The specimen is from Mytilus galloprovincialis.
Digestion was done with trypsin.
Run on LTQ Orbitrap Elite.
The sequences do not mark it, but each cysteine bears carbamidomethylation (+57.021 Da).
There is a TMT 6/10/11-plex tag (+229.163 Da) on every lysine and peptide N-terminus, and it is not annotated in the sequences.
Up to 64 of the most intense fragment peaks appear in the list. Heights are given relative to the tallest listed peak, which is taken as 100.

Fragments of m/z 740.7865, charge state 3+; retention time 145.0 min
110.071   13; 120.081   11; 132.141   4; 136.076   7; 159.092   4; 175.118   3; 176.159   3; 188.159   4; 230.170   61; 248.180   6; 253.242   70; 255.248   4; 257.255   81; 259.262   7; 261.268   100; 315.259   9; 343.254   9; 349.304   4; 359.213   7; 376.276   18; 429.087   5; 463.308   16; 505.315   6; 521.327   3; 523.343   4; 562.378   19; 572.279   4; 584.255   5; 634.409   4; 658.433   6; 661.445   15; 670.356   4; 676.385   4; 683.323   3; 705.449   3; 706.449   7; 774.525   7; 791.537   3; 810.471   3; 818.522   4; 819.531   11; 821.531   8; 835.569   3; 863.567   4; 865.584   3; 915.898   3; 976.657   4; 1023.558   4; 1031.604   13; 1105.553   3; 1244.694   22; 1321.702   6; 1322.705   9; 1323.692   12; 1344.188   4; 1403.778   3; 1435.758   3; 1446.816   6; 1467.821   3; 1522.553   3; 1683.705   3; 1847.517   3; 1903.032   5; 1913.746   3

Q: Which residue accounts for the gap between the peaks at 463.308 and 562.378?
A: With a residue mass of 99.068, valine (V) matches the gap of 99.070.

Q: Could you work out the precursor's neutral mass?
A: In daltons, 2219.338, from (m/z − 1.00728) × 3.

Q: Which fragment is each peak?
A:
* 376.276 = y1 +K
* 463.308 = y2 +S
* 562.378 = y3 +V
* 661.445 = y4 +V
* 774.525 = y5 +L
* 1244.694 = y9
* 343.254 = b1 +I
* 863.567 = b3 +YK
* 976.657 = b4 +I
* 1446.816 = b8
* 315.259 = a1
* 584.255 = int. PDEEL
* 634.409 = int. YKI
* 683.323 = int. PDEELV
* 136.076 = immonium Y
* 230.170 = tag ion

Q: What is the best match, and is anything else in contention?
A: IYKIPDEELVVSK
Assignment confidence: 99%

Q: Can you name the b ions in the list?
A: b1, b3, b4 and b8.

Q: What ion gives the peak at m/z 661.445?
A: m/z 661.445 represents y4, namely the last 4 residues (VVSK), charge 1+.